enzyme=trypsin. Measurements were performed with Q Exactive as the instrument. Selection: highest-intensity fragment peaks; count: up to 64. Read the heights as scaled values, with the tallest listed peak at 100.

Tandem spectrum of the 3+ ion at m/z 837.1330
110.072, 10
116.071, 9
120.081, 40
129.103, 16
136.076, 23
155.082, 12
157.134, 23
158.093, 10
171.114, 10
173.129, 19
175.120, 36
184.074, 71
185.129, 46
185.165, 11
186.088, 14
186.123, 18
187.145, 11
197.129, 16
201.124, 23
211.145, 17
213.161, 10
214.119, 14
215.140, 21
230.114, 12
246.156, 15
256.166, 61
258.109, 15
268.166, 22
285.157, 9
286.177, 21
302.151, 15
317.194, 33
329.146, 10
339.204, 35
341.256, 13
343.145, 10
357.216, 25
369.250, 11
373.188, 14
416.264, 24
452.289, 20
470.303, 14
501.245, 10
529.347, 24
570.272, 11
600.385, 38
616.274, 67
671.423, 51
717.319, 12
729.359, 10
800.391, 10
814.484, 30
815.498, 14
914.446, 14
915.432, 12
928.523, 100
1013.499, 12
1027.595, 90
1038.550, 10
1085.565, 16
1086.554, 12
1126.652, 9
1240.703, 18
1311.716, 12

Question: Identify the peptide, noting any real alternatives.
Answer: LAALTPGFAGADIANVVNE(+14.02)AALVAAR
Assignment confidence: very likely, 90%

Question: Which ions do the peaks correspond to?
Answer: F immonium = 120.081; int. PG = 155.082; a2 = 157.134; y1-NH3 = 158.093; int. VA = 171.114; y1 = 175.120; b2 = 185.129; int. LV-CO = 185.165; int. AN = 186.088; int. NV-CO = 186.123; int. LT-CO = 187.145; int. LT-H2O = 197.129; int. LV = 213.161; int. NV = 214.119; int. LT = 215.140; int. NE(+14.02)-CO = 230.114; y2 = 246.156; b3 = 256.166; int. NE(+14.02) = 258.109; int. ALT-H2O = 268.166; int. ANV = 285.157; int. ALT = 286.177; int. PGF = 302.151; y3 = 317.194; int. NE(+14.02)A = 329.146; a4 = 341.256; int. AALT = 357.216; b4 = 369.250; int. PGFA = 373.188; y4 = 416.264; b5-H2O = 452.289; b5 = 470.303; int. PGFAGA = 501.245; y5 = 529.347; y6 = 600.385; y7 = 671.423; y8 = 814.484; y9 = 928.523; y10 = 1027.595; b12 = 1085.565; y11 = 1126.652; y12 = 1240.703

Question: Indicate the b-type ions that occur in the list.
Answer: b2, b3, b4, b5 and b12.

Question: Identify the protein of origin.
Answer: Matrix AAA protease MAP-1 (map-1, Q7RVQ0), residues 631 to 656.

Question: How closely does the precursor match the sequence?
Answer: Calculation gives m/z 837.1306, hence an error of +2.8 ppm.

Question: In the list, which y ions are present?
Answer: y1, y2, y3, y4, y5, y6, y7, y8, y9, y10, y11 and y12.